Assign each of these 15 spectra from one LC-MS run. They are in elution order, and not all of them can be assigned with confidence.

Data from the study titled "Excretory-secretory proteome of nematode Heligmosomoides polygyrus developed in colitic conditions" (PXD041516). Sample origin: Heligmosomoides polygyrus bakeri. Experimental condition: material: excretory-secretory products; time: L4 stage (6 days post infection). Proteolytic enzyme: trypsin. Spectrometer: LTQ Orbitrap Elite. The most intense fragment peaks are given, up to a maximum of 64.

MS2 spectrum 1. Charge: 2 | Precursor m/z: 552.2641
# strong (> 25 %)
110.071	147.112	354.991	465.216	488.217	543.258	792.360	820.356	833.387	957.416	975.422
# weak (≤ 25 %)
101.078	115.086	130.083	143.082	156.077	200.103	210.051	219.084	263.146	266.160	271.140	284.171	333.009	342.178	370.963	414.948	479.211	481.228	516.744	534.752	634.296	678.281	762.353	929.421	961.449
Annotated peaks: 820.356 = b(9), 543.258 = p-H2O++, 110.071 = H immonium, 957.416 = b(10), 833.387 = y(8), 147.112 = y(1), 792.360 = a(9), 479.211 = b(10)++, 284.171 = y(2), 481.228 = y(9)++, 961.449 = y(9), 929.421 = a(10), 762.353 = y(7), 516.744 = y(10)++, 271.140 = b(3), 266.160 = y(2)-H2O, 678.281 = b(7), 115.086 = a(2), 143.082 = b(2), 634.296 = y(6), 342.178 = b(4), 200.103 = AQ internal
Shortlist:
1. AAQAQGEAAHK and a sodium ion in place of a proton (+21.982 Da), position not fixed by the fragments: strong, 90%

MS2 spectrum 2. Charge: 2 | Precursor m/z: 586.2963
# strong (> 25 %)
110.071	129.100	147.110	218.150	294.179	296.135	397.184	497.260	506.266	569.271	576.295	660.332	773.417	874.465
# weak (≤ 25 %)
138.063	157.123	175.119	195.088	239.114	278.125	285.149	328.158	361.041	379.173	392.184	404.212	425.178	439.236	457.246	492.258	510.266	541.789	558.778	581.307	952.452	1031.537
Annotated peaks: 506.266 = y(10)++, 576.295 = p-H2O++, 497.260 = y(10)-H2O++, 110.071 = H immonium, 874.465 = y(9), 296.135 = b(3), 218.150 = y(2), 773.417 = y(8), 660.332 = y(7), 397.184 = b(4), 457.246 = y(5)-H2O, 278.125 = b(3)-H2O, 239.114 = HT internal, 510.266 = b(5), 952.452 = b(10), 404.212 = y(4), 492.258 = b(5)-H2O, 379.173 = b(4)-H2O, 581.307 = b(6), 541.789 = y(11)++
Shortlist:
1. SAHTLANAGEAK as its M+2 isotope: strong, 90%

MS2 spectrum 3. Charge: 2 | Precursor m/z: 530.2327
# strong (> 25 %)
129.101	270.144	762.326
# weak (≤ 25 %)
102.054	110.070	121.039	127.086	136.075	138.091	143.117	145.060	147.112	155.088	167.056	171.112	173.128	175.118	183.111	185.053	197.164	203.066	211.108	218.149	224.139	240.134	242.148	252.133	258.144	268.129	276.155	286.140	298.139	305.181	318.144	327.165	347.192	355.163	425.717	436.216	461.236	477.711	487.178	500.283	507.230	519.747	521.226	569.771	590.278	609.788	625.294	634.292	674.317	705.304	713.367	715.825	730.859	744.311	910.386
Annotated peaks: 762.326 = y(7), 270.144 = a(3), 129.101 = y(1)-H2O, 298.139 = b(3), 744.311 = y(7)-H2O, 147.112 = y(1), 590.278 = y(5), 705.304 = y(6), 521.226 = p-H2O++, 461.236 = y(4), 276.155 = y(2), 347.192 = y(3), 258.144 = y(2)-H2O, 327.165 = a(4), 185.053 = b(2), 355.163 = b(4), 102.054 = E immonium, 171.112 = IG internal, 286.140 = IGD internal, 143.117 = IG-CO internal
Shortlist:
1. D[-18.0106]SIGDENAEK: weak, 40%
2. DS[-18.0106]IGDENAEK: very weak, 30%
Too few site-determining ions to place the modification firmly.

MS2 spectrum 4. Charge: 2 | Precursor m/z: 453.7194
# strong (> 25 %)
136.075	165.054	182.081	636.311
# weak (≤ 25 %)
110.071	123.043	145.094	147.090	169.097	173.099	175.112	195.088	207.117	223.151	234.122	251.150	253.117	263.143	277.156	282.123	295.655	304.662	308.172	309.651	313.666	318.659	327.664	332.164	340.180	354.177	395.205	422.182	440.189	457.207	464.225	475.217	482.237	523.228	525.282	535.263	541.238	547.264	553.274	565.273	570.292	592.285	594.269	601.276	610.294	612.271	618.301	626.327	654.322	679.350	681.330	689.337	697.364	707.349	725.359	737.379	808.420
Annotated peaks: 182.081 = y(1), 136.075 = Y immonium, 636.311 = b(7)-H2O, 253.117 = y(2), 654.322 = b(7), 251.150 = b(2), 707.349 = b(8)-H2O, 553.274 = b(6), 725.359 = b(8), 318.659 = b(7)-H2O++, 110.071 = H immonium, 697.364 = a(8), 535.263 = b(6)-H2O, 482.237 = b(5), 308.172 = b(3), 626.327 = a(7), 395.205 = b(4), 525.282 = a(6), 354.177 = b(8)-H2O++, 464.225 = b(5)-H2O, 327.664 = b(7)++, 195.088 = HG internal
Shortlist:
1. LHGSSATAY: very strong, 99%

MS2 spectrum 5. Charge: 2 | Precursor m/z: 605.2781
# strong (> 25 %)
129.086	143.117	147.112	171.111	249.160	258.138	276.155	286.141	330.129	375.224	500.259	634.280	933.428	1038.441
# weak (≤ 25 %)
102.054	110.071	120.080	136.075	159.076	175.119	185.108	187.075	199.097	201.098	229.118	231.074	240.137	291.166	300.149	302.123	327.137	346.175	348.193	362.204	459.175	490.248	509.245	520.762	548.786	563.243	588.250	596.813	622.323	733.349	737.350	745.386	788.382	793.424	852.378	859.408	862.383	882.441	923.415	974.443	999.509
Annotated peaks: 143.117 = a(2), 1038.441 = y(10), 147.112 = y(1), 171.111 = b(2), 286.141 = b(3), 852.378 = y(8), 974.443 = y(10)-CH4SO, 923.415 = y(9), 362.204 = y(4), 737.350 = y(7), 509.245 = y(5), 291.166 = y(3), 622.323 = y(6), 788.382 = y(8)-CH4SO
Shortlist:
1. GIDADDLM[+15.9949]ASGK as its M+1 isotope: very strong, 99%

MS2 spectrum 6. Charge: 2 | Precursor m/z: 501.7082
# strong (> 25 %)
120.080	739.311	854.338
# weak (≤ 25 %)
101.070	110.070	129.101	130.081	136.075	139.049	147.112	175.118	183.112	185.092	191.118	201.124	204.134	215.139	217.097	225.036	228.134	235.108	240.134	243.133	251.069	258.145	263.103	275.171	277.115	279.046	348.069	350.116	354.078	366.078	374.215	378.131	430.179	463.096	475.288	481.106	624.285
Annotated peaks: 120.080 = F immonium, 854.338 = y(7), 739.311 = y(6), 235.108 = a(2), 275.171 = y(2), 263.103 = b(2), 129.101 = y(1)-H2O, 147.112 = y(1), 258.145 = y(2)-NH3, 624.285 = y(5), 378.131 = b(3), 475.288 = y(4), 481.106 = DDC[+45.9877]T internal, 366.078 = DC[+45.9877]T internal, 348.069 = DC[+45.9877]T-H2O internal, 201.124 = TV internal, 228.134 = VQ internal, 101.070 = Q immonium, 183.112 = TV-H2O internal
Shortlist:
1. FDDC[+45.9877]TVQK as its M+1 isotope: very strong, 99%

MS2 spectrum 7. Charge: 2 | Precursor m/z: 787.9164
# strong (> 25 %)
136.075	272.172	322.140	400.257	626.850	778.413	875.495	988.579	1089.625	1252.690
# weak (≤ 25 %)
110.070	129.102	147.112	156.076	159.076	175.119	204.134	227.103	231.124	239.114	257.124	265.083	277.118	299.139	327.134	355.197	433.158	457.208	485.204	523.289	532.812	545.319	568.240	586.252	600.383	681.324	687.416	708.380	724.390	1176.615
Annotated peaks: 875.495 = y(8), 1089.625 = y(10), 322.140 = b(3), 136.075 = Y immonium, 988.579 = y(9), 778.413 = p-H2O++, 626.850 = y(11)++, 1252.690 = y(11), 272.172 = y(2), 687.416 = y(6), 568.240 = b(5)-H2O, 708.380 = y(12)++, 545.319 = y(10)++, 681.324 = b(6)-H2O, 586.252 = b(5), 457.208 = a(4), 485.204 = b(4), 600.383 = y(5), 175.119 = y(1), 299.139 = YY-CO internal, 159.076 = b(2), 327.134 = YY internal
Shortlist:
1. TGYYTLSTSTVKPR as its M+1 isotope: very strong, 99%

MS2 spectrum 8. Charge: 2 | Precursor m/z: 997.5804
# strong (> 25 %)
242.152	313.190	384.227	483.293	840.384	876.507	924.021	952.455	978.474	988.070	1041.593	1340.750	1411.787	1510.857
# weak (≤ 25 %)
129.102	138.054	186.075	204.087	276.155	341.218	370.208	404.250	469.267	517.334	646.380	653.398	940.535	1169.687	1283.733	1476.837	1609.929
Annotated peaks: 1411.787 = y(13), 1340.750 = y(12), 988.070 = p-H2O++, 1510.857 = y(14), 1041.593 = y(9), 242.152 = b(2), 384.227 = b(4), 483.293 = b(5), 876.507 = y(17)++, 924.021 = b(18)++, 313.190 = b(3), 404.250 = y(3), 517.334 = y(4), 370.208 = QAAV internal, 1609.929 = y(15), 653.398 = b(7), 341.218 = AAVV internal, 1169.687 = y(10), 940.535 = y(18)++, 129.102 = y(1)-H2O, 1283.733 = y(11), 646.380 = y(5), 276.155 = y(2)
Shortlist:
1. IQAAVVAGNKPNLAELKEK as its M+1 isotope: very strong, 99%

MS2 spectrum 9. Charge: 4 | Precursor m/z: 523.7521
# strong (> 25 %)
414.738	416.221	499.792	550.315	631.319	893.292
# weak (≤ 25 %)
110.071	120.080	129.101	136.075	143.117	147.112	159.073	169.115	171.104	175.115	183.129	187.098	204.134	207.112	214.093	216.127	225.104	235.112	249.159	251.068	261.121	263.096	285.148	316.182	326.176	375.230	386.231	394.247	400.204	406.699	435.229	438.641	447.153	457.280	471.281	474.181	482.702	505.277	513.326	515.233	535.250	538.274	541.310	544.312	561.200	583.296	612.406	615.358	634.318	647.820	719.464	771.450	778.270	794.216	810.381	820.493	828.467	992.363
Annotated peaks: 550.315 = y(12)++, 499.792 = y(11)++, 893.292 = b(7), 414.738 = y(9)++, 416.221 = y(4), 447.153 = b(7)++, 615.358 = y(6), 828.467 = y(9), 471.281 = y(10)++, 136.075 = Y immonium, 110.071 = H immonium, 544.312 = y(5), 400.204 = b(3), 515.233 = b(4), 386.231 = y(8)++, 438.641 = b(7)-NH3++, 771.450 = y(8), 992.363 = b(8), 541.310 = y(12)-H2O++, 778.270 = b(6)
Shortlist:
1. VYHDC[+45.9877]NDVTGLGGVAKPGSR as its M+1 isotope: very strong, 99%

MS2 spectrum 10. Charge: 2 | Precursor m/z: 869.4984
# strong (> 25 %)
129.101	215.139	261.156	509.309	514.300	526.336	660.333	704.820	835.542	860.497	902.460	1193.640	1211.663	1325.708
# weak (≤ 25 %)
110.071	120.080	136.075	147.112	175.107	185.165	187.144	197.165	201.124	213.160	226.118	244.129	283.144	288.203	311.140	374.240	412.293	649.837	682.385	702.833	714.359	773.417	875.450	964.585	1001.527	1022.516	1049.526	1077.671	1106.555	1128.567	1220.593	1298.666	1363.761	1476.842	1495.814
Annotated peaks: 1211.663 = y(11), 261.156 = y(2), 129.101 = y(1)-H2O, 509.309 = b(5)-NH3, 835.542 = b(8), 902.460 = y(8), 526.336 = b(5), 1325.708 = y(12), 660.333 = y(6), 773.417 = y(7), 1363.761 = b(13), 1476.842 = b(14), 147.112 = y(1), 964.585 = b(9), 1001.527 = y(9), 374.240 = y(3), 1077.671 = b(10), 412.293 = b(4), 1495.814 = y(14), 682.385 = b(13)++, 185.165 = LV-CO internal, 244.129 = y(2)-NH3, 213.160 = LV internal
Shortlist:
1. KLGLNPLVELGNDINK as its M+1 isotope: very strong, 99%

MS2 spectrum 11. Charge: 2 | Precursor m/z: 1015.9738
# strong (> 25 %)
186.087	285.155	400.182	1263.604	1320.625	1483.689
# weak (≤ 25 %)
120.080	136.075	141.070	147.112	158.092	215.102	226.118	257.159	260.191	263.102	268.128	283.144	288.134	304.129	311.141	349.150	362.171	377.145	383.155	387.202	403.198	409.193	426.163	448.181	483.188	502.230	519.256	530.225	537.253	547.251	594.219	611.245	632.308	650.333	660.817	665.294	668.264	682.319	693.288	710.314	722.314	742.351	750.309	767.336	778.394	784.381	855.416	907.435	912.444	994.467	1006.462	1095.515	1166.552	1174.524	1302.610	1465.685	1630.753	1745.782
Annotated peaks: none made
Shortlist: unassigned

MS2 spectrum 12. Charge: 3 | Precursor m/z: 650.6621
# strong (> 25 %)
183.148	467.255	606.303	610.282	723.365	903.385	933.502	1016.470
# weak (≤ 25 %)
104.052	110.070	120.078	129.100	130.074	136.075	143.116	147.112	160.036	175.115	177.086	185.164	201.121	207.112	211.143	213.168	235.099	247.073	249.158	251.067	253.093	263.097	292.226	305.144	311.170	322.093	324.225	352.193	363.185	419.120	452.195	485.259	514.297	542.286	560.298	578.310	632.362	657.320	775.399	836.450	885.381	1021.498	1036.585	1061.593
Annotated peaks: 903.385 = b(9), 933.502 = y(8), 723.365 = y(6), 467.255 = y(8)++, 1016.470 = b(10), 610.282 = y(5), 183.148 = IP-CO internal, 836.450 = y(7), 211.143 = IP internal, 657.320 = b(7), 885.381 = b(9)-H2O, 147.112 = y(1), 452.195 = b(9)++, 419.120 = GDMD internal, 104.052 = M immonium, 201.121 = LS internal, 324.225 = IPI internal, 247.073 = DM internal
Shortlist:
1. KEGGLGDMDIPILSDFNK as its M+1 isotope: strong, 90%

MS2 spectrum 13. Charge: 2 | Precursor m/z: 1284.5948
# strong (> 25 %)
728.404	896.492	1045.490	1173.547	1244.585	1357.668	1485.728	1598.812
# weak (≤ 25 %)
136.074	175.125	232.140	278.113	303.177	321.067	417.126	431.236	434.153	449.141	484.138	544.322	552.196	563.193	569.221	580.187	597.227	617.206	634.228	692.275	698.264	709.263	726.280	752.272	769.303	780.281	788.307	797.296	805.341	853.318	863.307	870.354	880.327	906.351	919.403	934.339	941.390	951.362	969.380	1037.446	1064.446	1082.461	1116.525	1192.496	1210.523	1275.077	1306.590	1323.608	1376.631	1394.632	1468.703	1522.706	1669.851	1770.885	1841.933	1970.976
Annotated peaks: 1173.547 = y(12), 1244.585 = y(13), 1485.728 = y(15), 896.492 = y(9), 1045.490 = y(10), 728.404 = y(7), 1357.668 = y(14), 1598.812 = y(16), 1669.851 = y(17), 1116.525 = y(11), 951.362 = b(9)-H2O, 431.236 = y(4), 969.380 = b(9), 1770.885 = y(18), 1082.461 = b(10), 880.327 = b(8)-H2O, 1323.608 = b(12), 303.177 = y(3), 1210.523 = b(11), 1064.446 = b(10)-H2O, 1841.933 = y(19), 1468.703 = y(15)-NH3, 797.296 = b(7), 232.140 = y(2), 1394.632 = b(13), 278.113 = b(2), 1970.976 = y(20), 1306.590 = b(12)-NH3, 1522.706 = b(15), 434.153 = NC[+45.9877]GL internal, 580.187 = b(5)-NH3, 321.067 = NC[+45.9877]G internal, 544.322 = y(5), 769.303 = a(7), 1275.077 = p-H2O++, 1376.631 = b(13)-H2O, 136.074 = Y immonium, 941.390 = a(9)
Shortlist:
1. YNC[+45.9877]GLEATAIQLAGAC[+45.9877]PAPSIQAGR as its M+1 isotope: very strong, 99%

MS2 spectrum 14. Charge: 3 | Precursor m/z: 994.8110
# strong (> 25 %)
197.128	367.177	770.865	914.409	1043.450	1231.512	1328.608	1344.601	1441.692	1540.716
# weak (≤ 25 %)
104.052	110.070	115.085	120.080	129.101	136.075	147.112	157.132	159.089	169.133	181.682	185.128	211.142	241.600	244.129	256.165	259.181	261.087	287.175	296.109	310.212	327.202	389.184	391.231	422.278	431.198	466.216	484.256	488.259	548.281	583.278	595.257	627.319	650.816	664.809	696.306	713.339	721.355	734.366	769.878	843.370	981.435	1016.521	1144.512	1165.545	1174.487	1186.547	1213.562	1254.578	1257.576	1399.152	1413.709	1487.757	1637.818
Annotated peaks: 1441.692 = b(13), 1231.512 = y(11), 1328.608 = b(12), 1344.601 = y(12), 770.865 = y(14)++, 1540.716 = y(14), 1043.450 = y(9), 914.409 = y(8), 197.128 = PV internal, 843.370 = y(7), 169.133 = PV-CO internal, 1174.487 = y(10), 769.878 = b(14)++, 157.132 = a(2), 310.212 = LPV internal, 1165.545 = b(11), 185.128 = b(2), 696.306 = y(6), 664.809 = b(12)++, 1637.818 = b(15), 1399.152 = y(25)++, 256.165 = b(3), 296.109 = y(2), 721.355 = b(13)++, 136.075 = Y immonium, 466.216 = y(4), 129.101 = y(1)-H2O, 713.339 = y(13)-H2O++, 595.257 = y(5), 627.319 = PVLGME internal, 583.278 = b(11)++, 147.112 = y(1), 120.080 = F immonium, 327.202 = b(4), 431.198 = LGME internal, 110.070 = H immonium, 104.052 = M immonium, 211.142 = LP internal
Shortlist:
1. AIAADETLNHEYLPVLGMEAFTEVAC[+45.9877]K as its M+1 isotope: very strong, 99%

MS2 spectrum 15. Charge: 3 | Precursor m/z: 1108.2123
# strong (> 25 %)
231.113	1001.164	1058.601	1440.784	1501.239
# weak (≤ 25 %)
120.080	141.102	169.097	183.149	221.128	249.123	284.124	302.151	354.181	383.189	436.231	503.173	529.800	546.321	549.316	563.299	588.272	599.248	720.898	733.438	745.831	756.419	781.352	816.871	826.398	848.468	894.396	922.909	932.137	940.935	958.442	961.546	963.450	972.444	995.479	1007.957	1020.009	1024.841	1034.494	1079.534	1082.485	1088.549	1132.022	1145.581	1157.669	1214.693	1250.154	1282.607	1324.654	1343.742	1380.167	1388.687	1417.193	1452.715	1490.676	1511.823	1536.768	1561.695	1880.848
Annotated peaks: 1058.601 = y(10), 1501.239 = y(28)++, 1440.784 = y(14), 1001.164 = y(28)+++, 231.113 = b(2)-H2O, 529.800 = y(10)++, 1417.193 = y(26)++, 1250.154 = y(23)++, 720.898 = y(14)++, 302.151 = b(3)-H2O, 1324.654 = y(24)++, 1024.841 = y(29)+++, 1452.715 = y(27)++, 1088.549 = y(20)++, 733.438 = y(7), 1214.693 = y(12), 848.468 = y(8), 354.181 = PAGQ internal, 1536.768 = y(29)++, 120.080 = F immonium, 1511.823 = y(15), 1020.009 = y(19)++, 249.123 = b(2), 284.124 = PEG internal, 549.316 = y(5), 221.128 = a(2), 1388.687 = y(25)++, 1132.022 = b(21)++, 436.231 = y(4), 169.097 = AP internal, 756.419 = y(15)++, 1380.167 = y(25)-NH3++, 940.935 = b(17)++, 1282.607 = b(12), 1880.848 = b(17), 961.546 = y(9), 503.173 = PAGQC[+45.9877] internal, 599.248 = PDWEA internal, 1343.742 = y(13), 1157.669 = y(11), 141.102 = AP-CO internal, 1082.485 = b(20)++, 1079.534 = y(20)-H2O++
Shortlist:
1. FTAPAGQC[+45.9877]PIIHPDWEAPEGVPIDAIIFGGR as its M+2 isotope: very strong, 99%